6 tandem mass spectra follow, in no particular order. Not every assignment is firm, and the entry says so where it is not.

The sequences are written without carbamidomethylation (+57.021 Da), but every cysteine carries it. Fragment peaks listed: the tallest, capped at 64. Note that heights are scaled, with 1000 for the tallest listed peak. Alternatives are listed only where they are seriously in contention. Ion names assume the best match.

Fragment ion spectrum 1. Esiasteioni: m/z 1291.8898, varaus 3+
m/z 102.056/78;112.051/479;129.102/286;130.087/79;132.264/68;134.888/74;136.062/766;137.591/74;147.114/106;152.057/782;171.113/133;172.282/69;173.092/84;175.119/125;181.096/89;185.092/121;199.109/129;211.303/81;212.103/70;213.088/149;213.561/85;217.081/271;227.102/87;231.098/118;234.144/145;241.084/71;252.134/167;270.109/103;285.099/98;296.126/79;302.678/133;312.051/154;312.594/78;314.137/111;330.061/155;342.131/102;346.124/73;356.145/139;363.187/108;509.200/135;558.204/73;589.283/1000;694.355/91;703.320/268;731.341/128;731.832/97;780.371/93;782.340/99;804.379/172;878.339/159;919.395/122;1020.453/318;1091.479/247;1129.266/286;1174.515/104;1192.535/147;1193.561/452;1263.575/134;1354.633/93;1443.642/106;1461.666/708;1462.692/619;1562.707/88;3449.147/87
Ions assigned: no assignments
Proposed peptides: unidentified

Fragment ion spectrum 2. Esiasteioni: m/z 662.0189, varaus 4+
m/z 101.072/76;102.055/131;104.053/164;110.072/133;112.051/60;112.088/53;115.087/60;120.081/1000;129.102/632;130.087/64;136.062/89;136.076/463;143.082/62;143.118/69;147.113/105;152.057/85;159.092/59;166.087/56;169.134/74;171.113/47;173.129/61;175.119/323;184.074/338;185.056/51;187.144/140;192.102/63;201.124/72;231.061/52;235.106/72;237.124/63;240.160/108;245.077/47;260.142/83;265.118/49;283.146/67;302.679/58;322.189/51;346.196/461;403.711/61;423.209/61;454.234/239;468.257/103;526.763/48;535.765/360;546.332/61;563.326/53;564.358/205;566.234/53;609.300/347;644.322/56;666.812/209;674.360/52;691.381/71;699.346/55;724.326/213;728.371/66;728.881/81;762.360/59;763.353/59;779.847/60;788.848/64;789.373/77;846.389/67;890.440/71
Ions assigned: no assignments
Proposed peptides: no confident match

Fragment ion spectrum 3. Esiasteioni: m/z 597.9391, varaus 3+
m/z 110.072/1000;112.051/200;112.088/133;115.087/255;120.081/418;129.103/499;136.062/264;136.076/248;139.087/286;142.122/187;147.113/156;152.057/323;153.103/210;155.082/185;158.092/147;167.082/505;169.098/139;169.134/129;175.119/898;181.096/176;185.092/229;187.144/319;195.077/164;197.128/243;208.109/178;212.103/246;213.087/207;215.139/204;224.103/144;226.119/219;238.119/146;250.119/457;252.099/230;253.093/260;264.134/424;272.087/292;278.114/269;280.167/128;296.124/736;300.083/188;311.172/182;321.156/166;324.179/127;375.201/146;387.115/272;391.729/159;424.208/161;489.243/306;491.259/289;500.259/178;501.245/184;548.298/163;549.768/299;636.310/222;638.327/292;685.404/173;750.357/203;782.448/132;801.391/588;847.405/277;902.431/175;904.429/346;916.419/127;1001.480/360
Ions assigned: 112.088 R-NH3 immonium, 120.081 F immonium, 158.092 y1-NH3, 175.119 y1, 187.144 a2, 197.128 b2-H2O, 215.139 b2, 311.172 b3-H2O, 375.201 y3, 424.208 y7^2, 489.243 y4, 501.245 y9^2, 549.768 y10^2, 636.310 y5, 750.357 y6, 847.405 y7, 904.429 y8, 1001.480 y9
Proposed peptides:
* LTNPTS(ph)PPGPNFNAER (moderate)
* LTNPT(ph)SPPGPNFNAER (very low)
* LT(ph)NPTSPPGPNFNAER (very low)
These differ only in where the modification sits.

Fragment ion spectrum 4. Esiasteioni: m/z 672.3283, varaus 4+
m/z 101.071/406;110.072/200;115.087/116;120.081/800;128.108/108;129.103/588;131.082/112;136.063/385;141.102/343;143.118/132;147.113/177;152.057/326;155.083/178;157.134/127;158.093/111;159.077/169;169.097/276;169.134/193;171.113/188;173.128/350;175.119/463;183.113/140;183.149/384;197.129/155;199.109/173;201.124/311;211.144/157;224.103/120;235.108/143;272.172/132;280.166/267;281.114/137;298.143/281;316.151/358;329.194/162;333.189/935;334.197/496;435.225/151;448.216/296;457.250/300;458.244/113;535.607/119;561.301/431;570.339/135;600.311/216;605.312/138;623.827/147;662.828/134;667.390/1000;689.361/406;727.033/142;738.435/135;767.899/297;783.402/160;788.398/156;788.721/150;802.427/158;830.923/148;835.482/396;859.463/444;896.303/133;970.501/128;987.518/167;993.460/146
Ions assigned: no assignments
Proposed peptides: no confident match

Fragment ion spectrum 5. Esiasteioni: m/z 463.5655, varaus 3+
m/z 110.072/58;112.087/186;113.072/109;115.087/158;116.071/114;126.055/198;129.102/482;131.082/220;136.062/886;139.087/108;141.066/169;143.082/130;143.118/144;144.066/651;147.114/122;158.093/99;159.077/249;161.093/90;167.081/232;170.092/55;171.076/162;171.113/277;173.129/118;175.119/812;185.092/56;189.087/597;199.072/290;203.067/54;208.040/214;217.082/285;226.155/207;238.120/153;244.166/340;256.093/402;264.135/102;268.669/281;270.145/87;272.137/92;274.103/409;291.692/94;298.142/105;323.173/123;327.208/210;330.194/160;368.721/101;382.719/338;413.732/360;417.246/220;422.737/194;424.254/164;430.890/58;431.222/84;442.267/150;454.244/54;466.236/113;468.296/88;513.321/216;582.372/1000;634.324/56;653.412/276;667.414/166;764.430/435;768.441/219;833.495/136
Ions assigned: 129.102 y1-H2O, 147.114 y1, 189.087 a2, 199.072 b2-H2O, 217.082 b2, 226.155 y2-H2O, 244.166 y2, 298.142 b3-H2O, 327.208 y3-H2O, 368.721 y7-H3PO4^2, 417.246 y8-H3PO4^2, 424.254 y4-H2O, 442.267 y4, 466.236 y8^2, 667.414 y6, 833.495 y8-H3PO4
Proposed peptides:
* DTVAAPS(ph)PKPTPK (very high)
Modifications: phosphorylation on S7; Stretches of unproven order: D1-T2, V3-A5, P6-S7, P8-K9, P10-T11

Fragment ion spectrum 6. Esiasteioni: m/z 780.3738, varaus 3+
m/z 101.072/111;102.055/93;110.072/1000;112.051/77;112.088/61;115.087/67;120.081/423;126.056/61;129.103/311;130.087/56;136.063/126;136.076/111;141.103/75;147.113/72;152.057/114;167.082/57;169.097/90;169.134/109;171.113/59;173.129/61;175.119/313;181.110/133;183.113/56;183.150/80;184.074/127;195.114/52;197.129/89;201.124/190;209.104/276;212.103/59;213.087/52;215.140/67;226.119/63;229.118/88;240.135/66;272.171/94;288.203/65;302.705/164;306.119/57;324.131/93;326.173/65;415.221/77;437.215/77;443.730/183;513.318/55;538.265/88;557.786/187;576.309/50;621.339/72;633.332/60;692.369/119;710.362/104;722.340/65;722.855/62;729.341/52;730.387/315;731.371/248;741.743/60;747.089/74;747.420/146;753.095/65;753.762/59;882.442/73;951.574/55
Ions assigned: 110.072 H immonium, 112.088 R-NH3 immonium, 175.119 y1, 181.110 a2, 209.104 b2, 306.119 b3-H2O, 324.131 b3, 415.221 b8^2, 437.215 b4, 443.730 b9^2, 557.786 b11^2, 576.309 y5, 621.339 b6, 633.332 y6, 692.369 b7, 730.387 y7
Proposed peptides:
* HADILAAHGLDLNTS(ph)PGSVNTR (high)
* HADILAAHGLDLNT(ph)SPGSVNTR (very low)
These differ only in where the modification sits.
Modifications: phosphorylation on S15; Stretches of unproven order: H1-A2, L5-A6, L10-D11, L12-S15, S18-T21

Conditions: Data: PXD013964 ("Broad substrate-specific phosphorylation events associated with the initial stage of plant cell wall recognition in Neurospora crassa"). The sample material stems from Neurospora crassa. Instrument used: Q Exactive.